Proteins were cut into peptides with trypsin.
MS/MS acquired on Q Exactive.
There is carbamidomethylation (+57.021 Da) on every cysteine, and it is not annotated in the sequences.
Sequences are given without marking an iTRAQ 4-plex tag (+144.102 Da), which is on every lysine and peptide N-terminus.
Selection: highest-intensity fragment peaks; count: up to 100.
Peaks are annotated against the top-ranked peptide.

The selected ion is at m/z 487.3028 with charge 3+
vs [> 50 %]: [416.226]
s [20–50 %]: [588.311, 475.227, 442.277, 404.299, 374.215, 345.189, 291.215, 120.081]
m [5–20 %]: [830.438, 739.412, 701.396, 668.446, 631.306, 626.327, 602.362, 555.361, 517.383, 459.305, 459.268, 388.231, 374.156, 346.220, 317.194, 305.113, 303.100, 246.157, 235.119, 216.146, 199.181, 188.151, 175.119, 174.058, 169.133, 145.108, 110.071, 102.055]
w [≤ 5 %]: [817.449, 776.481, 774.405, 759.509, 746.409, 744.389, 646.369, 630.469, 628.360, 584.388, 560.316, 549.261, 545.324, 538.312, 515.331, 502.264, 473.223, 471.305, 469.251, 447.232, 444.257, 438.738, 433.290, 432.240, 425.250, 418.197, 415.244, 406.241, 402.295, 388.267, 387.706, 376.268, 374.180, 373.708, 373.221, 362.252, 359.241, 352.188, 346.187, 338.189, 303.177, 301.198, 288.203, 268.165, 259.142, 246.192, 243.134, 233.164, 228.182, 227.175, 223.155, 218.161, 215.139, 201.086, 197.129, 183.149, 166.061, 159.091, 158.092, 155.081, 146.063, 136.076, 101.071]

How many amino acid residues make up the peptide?
10 residues.

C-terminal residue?
K, that is, lysine.

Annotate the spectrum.
291.215 = y1 +K, 404.299 = y2 +L, 517.383 = y3 +I, 630.469 = y4 +L, 759.509 = y5 +E, 346.187 = b2 +SN, 475.227 = b3 +E, 588.311 = b4 +L, 701.396 = b5 +L, 830.438 = b6 +E, 447.232 = a3, 560.316 = a4, 102.055 = imm E, 145.108 = whole tag

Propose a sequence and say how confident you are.
SNELLELILK (prob. 0.99)

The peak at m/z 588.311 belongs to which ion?
m/z: 588.311 | Ion: b4 | Description: the first 4 residues (SNEL), charge 1+

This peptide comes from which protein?
Dynein axonemal heavy chain 7 (Dnah7b, L7N1Y0), residues 1090 to 1099 (other genes whose proteins hold it: 2).